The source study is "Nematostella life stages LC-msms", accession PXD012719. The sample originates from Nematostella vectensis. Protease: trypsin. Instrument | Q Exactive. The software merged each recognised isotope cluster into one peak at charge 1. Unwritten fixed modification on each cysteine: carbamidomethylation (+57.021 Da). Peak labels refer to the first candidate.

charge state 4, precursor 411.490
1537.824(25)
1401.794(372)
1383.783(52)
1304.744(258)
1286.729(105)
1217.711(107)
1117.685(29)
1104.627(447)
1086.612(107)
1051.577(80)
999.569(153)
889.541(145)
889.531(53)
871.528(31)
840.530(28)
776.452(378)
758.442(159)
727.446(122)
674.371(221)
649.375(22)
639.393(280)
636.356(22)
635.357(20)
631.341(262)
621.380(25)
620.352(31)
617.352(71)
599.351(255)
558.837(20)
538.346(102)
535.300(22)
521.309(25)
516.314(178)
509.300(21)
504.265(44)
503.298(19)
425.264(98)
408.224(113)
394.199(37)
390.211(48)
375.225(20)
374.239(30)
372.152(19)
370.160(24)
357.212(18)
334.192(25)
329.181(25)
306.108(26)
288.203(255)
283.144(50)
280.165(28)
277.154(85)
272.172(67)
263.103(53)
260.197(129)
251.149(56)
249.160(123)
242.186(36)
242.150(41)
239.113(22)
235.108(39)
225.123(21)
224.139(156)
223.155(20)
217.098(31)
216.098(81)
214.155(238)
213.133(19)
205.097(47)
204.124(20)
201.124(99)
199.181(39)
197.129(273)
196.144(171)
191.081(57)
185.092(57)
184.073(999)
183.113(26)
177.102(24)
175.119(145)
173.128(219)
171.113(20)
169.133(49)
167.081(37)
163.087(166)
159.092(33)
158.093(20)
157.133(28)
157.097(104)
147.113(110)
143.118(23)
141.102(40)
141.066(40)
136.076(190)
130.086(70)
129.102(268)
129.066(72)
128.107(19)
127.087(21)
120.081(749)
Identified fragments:
175.12,y1
288.20,y2
425.26,y3
213.13,y3 2+
538.35,y4
639.39,y5
776.45,y6
889.54,y7
509.30,y8 2+
1104.63,y9
1217.71,y10
1304.74,y11
1401.79,y12
242.15,b2
158.09,y1-NH3
621.38,y5-H2O
758.44,y6-H2O
871.53,y7-H2O
1086.61,y9-H2O
1286.73,y11-H2O
1383.78,y12-H2O
224.14,b2-H2O
225.12,b2-NH3
408.22,b4-H2O
521.31,b5-H2O
214.16,a2
329.18,int. LSQ
Suggested sequence: QLPSLSQLHTLHLR - 99%
Modifications: none | Chemical formula: C73H123N23O20 | Calculated monoisotopic mass: 1641.9315 Da | Matched intensity: 35% | Bonds covered: 12 of 13 | Protein match: Gelsolin-like domain-containing protein (NEMVEDRAFT_v1g192951, A7SS67) | Protein positions: 162-175 | Protein's organism: Nematostella vectensis | Observed mass: 1641.931 Da | Residues the ladder does not order: Q1-L2